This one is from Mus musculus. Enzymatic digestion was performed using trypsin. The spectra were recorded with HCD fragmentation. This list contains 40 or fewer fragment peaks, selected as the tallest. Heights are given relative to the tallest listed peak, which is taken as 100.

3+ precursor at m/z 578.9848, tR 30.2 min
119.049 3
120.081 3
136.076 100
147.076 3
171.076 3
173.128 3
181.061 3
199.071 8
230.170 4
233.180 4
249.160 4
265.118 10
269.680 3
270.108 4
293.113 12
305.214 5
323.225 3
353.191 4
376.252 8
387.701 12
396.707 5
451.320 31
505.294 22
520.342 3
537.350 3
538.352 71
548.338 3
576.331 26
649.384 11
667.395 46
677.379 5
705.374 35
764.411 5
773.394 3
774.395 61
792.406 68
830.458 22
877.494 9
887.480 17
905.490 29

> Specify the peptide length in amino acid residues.
Its length is 10 residues.

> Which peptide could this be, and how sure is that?
(+304.21)-AEAESLYQ(+0.98)SK(+304.21)
Conf.: near certain, 99%

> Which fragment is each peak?
imm Y = 136.076, YQ(+0.98)-CO internal = 265.118, y2++ = 269.680, YQ(+0.98) internal = 293.113, whole tag = 305.214, b1 = 376.252, y1 = 451.320, b2 = 505.294, y2-H2O = 520.342, y2 = 538.352, a3 = 548.338, b3 = 576.331, y3-H2O = 649.384, y3 = 667.395, a4 = 677.379, b4 = 705.374, a5 = 764.411, b5-H2O = 774.395, b5 = 792.406, y4 = 830.458, a6 = 877.494, b6-H2O = 887.480, b6 = 905.490

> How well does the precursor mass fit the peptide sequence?
Theoretical m/z = 578.9850, thus error = -0.4 ppm.

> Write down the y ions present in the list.
y1, y2, y3 and y4.

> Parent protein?
Keratin, type II cytoskeletal 1 (KRT1, P04264, Homo sapiens), residues 367 to 376.